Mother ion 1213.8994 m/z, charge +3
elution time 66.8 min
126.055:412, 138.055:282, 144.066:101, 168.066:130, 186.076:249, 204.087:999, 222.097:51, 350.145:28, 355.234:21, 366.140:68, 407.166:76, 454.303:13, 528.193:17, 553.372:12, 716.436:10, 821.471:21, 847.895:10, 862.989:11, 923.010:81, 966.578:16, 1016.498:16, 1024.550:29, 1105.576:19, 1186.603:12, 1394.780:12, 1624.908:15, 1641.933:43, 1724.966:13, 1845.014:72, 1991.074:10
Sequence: LLQVVYLHSNNITK carrying about 1997 Da of N-glycan of unsettled composition, taking the precursor as the M+1 isotope peak
Estimated confidence: fairly high, 90%
Measured neutral mass: 3638.676 Da
Marked peaks:
mz,ion
138.06,HexNAc fragment oxonium
144.07,HexNAc fragment oxonium
168.07,HexNAc-2H2O oxonium
186.08,HexNAc-H2O oxonium
204.09,HexNAc oxonium
355.23,b3
366.14,HexHexNAc oxonium
454.30,b4
528.19,Hex2HexNAc oxonium
553.37,b5
716.44,b6
821.47,Y0^2+
923.01,Y1^2+
966.58,b8
1024.55,Y2^2+
1105.58,Y3^2+
1186.60,Y4^2+
1394.78,b12
1641.93,Y0
1845.01,Y1
1991.07,Y1+Fuc

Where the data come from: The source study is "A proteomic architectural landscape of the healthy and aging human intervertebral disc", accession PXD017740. The sample was prepared from Homo sapiens. Pulverised disc tissue extracted with 4M GuHCl, ethanol precipitated, reduced/alkylated, trypsin/LysC digested, high-pH reversed-phase fractionated into 4 fractions; nanoLC C18 50 cm, Orbitrap Fusion Lumos, positive DDA, HCD, label-free MaxQuant LFQ. Conditions of this sample: material: intervertebral disc; extract: 4M guanidine hydrochloride extract, tryptic peptides; fraction: high pH reversed-phase fraction 2. Cleavage enzyme: trypsin. Instrument used: Orbitrap Fusion Lumos. Fragmentation used: HCD.